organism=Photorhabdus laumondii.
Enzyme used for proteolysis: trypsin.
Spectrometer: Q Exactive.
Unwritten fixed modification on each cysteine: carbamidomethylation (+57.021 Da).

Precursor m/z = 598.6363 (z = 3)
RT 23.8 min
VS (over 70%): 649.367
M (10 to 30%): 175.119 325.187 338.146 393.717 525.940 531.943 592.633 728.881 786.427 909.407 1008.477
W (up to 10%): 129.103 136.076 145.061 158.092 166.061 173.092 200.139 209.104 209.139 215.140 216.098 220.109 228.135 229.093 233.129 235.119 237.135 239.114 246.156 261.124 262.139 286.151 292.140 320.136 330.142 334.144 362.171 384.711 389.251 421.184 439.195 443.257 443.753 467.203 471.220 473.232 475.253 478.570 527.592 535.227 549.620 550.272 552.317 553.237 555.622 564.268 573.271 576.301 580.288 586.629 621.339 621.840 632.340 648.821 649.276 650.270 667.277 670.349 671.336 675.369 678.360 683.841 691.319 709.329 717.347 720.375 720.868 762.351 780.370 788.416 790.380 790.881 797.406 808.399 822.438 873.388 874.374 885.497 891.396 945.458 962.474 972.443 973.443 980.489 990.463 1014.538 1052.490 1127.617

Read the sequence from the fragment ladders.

The precursor's neutral mass is 1792.887 Da, given m/z 598.6363 and charge 3+.

The y series goes from the C-terminus, and its starting value is water plus a proton (19.018):
y1 175.119: +156.101 = R
y3 389.251: +214.132 = possibly L/I + T
y4 552.317: +163.066 = Y
y5 649.367: +97.050 = P
y6 786.427: +137.060 = H
y7 885.497: +99.070 = V
y8 1014.538: +129.041 = E
y9 1127.617: +113.079 = L/I
Remaining mass between the last y ion and MH+: 666.28 = an unassigned stretch

b series, read from the N-terminus, starting from a proton (1.007):
b(n) 338.146: +337.139 = an unassigned stretch
b(n) 439.195: +101.049 = T
b(n) 553.237: +114.042 = N
b(n) 667.277: +114.040 = N
b(n) 780.370: +113.093 = L/I
b(n) 909.407: +129.037 = E
b(n) 1008.477: +99.070 = V

What the steps support is [gap 337.139]TNNLEVHPY[gap 214.132]R; they leave the rest open. I and L are not distinguished.

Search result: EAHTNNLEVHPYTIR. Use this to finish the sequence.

Gap 337.139 -> EAH (337.139)
Gap 214.132 -> TI (214.132)
The whole peptide comes to 1792.886 Da, against 1792.887 measured.

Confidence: 0.99
Matched peaks:
y1	175.119
y3	389.251
y4	552.317
y5	649.367
y5++	325.187
y6	786.427
y6++	393.717
y7	885.497
y8	1014.538
y9	1127.617
y10++	621.339
y11++	678.360
y12++	728.881
y13++	797.406
y13+++	531.943
y14+++	555.622
b3	338.146
b4	439.195
b5	553.237
b6	667.277
b6++	334.144
b7	780.370
b8	909.407
b9	1008.477
b10++	573.271
y1-NH3	158.092
y5-NH3	632.340
y6-H2O++	384.711
y12-NH3++	720.375
b3-H2O	320.136
b4-H2O	421.184
b5-H2O	535.227
b6-H2O	649.276
b7-H2O	762.351
b8-H2O	891.396
b9-H2O	990.463
b10-H2O++	564.268
a2	173.092
a9	980.489
prec-H2O+++	592.633
NL-CO internal	200.139
AH internal	209.104
VH-CO internal	209.139
TI internal	215.140
TN internal	216.098
NL internal	228.135
NN internal	229.093
PY-CO internal	233.129
HP internal	235.119
VH internal	237.135
HT internal	239.114
PY internal	261.124
TNN internal	330.142
PYT internal	362.171
HTNN internal	467.203
NNLE internal	471.220
PYTI internal	475.253
imm(Y)	136.076
b6-H2O M+1	650.270
y12-NH3++ M+1	720.868